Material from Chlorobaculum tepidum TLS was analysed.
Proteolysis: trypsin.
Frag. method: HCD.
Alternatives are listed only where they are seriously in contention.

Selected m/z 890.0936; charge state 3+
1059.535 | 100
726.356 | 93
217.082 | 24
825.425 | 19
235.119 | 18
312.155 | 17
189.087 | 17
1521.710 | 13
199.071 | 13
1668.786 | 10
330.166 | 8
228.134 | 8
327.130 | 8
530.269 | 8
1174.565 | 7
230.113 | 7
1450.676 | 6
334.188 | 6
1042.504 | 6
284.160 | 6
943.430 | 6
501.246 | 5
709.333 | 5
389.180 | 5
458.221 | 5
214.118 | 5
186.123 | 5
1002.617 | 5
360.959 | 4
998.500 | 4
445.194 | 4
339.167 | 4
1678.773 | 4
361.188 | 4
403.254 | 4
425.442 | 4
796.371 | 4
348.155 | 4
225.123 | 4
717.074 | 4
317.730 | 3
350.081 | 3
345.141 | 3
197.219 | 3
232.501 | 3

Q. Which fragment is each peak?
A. 186.123 -> NV-28 internal, 189.087 -> a2, 199.071 -> b2-18, 214.118 -> NV internal, 217.082 -> b2, 228.134 -> LN internal, 230.113 -> TQ internal, 235.119 -> PH internal, 312.155 -> b3-18, 327.130 -> DTQ-18 internal, 330.166 -> b3, 334.188 -> PHV internal, 345.141 -> DTQ internal, 348.155 -> FAE internal, 361.188 -> NVF internal, 389.180 -> PQY internal, 445.194 -> b4, 501.246 -> y3, 530.269 -> y8^2, 709.333 -> y5-17, 726.356 -> y5, 825.425 -> y6, 1042.504 -> y8-17, 1059.535 -> y8, 1174.565 -> y9, 1450.676 -> y11, 1521.710 -> y12, 1668.786 -> y13

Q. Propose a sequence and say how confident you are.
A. DTLDTQLNVFAEFDPHVPQYYR
Match confidence: 99%
Alternative assignments: none found

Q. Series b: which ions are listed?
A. b2, b3 and b4.

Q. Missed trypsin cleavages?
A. None were missed.

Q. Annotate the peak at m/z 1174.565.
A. The signal at m/z 1174.565 is annotated y9: the last 9 residues (DPHVPQYYR), charge 1+.

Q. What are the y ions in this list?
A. y3, y5, y6, y8, y9, y11, y12 and y13.